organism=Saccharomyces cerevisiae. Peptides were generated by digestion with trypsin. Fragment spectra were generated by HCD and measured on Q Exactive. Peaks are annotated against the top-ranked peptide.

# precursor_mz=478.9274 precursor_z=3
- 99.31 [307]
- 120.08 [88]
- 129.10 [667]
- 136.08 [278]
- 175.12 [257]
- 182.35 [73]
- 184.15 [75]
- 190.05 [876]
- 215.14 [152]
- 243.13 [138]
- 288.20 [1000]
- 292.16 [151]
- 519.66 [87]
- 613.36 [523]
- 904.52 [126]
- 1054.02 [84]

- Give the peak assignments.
  175.12 y1, 288.20 y2, 613.36 y5, 904.52 y7, 190.05 b1, 215.14 internal-EI-CO, 243.13 internal-EI, 292.16 internal-YK, 136.08 immonium Y

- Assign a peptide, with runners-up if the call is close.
  1. [Acetyl]-M[Oxidation]EIVYKPLDIR, near certain, 99%

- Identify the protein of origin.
  N-alpha-acetyltransferase 30 (MAK3, Q03503), residues 1 to 11.

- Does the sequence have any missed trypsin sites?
  Missed sites: 0.

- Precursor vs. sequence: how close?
  The calculated m/z comes out at 478.9269, for an error of +1.1 ppm.